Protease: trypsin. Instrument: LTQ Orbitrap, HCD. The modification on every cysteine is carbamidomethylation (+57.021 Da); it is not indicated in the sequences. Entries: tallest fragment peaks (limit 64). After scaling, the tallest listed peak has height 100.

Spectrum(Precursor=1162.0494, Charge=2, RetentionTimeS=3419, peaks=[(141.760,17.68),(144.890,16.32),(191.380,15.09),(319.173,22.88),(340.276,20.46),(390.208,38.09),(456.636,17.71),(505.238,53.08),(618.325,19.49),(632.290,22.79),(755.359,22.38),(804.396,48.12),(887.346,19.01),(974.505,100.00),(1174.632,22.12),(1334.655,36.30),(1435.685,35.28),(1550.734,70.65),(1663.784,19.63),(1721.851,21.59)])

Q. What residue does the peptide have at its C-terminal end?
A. Arginine, i.e. R.

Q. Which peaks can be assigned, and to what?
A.
319.173	y(3) +GSR
390.208	y(4) +A
505.238	y(5) +D
618.325	y(6) +I
804.396	y(7) +W
974.505	y(9) +GL
1174.632	y(11) +TV
1334.655	y(12) +C
1435.685	y(13) +T
1550.734	y(14) +D
1663.784	y(15) +I
755.359	b(8)-H2O

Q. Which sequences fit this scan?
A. IASEDSGIDTCTVGLWIDAGSR (secure, 99%)

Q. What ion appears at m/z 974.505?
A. Assignment for m/z 974.505: y(9), i.e. the last 9 residues (GLWIDAGSR), charge 1+.

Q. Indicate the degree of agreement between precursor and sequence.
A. The calculated m/z comes out at 1162.0472, for an error of +1.9 ppm.

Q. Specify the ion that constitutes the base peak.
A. Peak at m/z 974.505, assigned y(9): the last 9 residues (GLWIDAGSR), charge 1+.

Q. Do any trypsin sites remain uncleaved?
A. None present.